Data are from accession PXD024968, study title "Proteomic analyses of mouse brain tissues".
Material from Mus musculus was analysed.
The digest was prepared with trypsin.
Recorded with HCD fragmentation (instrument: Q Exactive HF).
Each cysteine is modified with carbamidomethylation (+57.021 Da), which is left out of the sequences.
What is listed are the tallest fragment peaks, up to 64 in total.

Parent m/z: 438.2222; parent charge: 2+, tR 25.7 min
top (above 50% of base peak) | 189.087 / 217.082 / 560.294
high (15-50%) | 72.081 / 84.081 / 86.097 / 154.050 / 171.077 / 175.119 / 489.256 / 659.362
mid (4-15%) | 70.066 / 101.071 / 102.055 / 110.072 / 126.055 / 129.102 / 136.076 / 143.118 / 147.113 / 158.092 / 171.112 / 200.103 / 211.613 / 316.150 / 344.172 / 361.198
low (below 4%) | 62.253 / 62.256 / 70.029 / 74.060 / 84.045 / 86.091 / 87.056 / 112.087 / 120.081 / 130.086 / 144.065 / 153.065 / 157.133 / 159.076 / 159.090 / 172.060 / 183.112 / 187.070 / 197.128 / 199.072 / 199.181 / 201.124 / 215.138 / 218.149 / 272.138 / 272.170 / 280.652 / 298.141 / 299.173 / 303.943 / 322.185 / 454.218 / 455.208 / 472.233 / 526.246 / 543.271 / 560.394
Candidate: unidentified
Precursor neutral mass: 874.430 Da